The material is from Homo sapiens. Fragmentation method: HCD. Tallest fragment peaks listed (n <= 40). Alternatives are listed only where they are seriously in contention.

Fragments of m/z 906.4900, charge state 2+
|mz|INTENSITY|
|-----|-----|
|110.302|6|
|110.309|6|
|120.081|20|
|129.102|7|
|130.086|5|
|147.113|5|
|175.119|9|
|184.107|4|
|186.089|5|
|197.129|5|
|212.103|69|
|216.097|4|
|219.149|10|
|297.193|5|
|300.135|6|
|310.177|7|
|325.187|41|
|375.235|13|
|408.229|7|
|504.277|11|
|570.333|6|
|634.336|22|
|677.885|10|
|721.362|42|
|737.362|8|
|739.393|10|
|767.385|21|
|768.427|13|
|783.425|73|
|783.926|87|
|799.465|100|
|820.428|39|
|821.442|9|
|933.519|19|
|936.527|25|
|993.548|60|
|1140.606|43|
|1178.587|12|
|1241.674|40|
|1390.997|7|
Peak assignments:
m/z 175.119: y1 +R
m/z 375.235: y3 +SL
m/z 504.277: y4 +E
m/z 799.465: y7 +PVV
m/z 936.527: y8 +H
m/z 993.548: y9 +G
m/z 1241.674: y11 +TF
m/z 783.425: y14²⁺ +PNI
m/z 219.149: a2
m/z 184.107: internal PN-CO
m/z 197.129: internal VP
m/z 212.103: internal PN
m/z 325.187: internal PNI
m/z 120.081: imm F
m/z 783.926: y14²⁺ 13C
Putative peptide: FVPNITFGHPVVESLR (99%)
PTMs: none
Calculated mass: 1810.9730 Da
Mass error: -4.2 ppm
Share of listed intensity explained: 64%
Precursor neutral mass: 1810.965 Da